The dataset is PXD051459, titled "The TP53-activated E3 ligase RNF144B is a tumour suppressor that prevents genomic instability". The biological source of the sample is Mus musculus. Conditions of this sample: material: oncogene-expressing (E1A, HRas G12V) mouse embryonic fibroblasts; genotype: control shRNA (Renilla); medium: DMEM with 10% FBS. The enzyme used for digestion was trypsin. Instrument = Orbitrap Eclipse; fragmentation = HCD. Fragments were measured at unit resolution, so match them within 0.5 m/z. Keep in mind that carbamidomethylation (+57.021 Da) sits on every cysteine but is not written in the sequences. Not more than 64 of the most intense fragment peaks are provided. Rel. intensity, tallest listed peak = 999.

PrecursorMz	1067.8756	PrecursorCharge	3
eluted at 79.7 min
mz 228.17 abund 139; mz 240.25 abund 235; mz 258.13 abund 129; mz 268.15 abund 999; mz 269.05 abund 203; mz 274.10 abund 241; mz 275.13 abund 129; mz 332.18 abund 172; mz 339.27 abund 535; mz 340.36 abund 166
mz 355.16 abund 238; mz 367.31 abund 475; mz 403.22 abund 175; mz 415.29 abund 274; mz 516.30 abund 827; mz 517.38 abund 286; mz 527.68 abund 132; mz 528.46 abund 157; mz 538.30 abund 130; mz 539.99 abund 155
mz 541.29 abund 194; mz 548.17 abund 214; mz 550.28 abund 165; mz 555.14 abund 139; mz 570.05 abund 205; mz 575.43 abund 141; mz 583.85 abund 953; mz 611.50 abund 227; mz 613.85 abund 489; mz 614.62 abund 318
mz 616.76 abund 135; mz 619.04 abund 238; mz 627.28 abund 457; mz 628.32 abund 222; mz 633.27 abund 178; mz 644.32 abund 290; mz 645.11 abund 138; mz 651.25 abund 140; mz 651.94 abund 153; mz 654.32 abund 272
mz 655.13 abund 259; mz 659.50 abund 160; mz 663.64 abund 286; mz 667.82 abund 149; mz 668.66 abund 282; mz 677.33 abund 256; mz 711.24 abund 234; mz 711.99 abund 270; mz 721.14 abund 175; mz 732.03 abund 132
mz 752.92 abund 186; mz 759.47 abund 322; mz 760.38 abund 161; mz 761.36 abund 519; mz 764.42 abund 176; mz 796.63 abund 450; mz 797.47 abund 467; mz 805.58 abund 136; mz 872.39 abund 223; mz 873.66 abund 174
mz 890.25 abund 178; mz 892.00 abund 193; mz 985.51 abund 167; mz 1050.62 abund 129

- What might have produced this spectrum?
  INNAHTIGCNAVSWAPAVVPGSLIDQPSGQK (99%)

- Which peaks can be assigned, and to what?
  583.85 b11 2+; 516.30 y5; 613.85 y12 2+; 796.63 b15-H2O 2+ or y16 2+; 759.47 y7; 644.32 y6; 517.38 y5 isotope; 872.39 y8; 633.27 b6-H2O or b12 2+; 764.42 b7; 332.18 y3; 985.51 y9; 550.28 b5; 760.38 y7 isotope; 651.25 b6; 228.17 b2; 805.58 b15 2+; 258.13 y2-NH3

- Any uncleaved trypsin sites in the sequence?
  No, none.

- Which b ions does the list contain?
  b2, b5, b6, b7, b11 and b15.

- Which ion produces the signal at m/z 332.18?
  At m/z 332.18: y3, corresponding to the last 3 residues (GQK), charge 1+.

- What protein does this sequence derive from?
  Protein SEC13 homolog (Sec13, Q9D1M0), residues 145 to 175.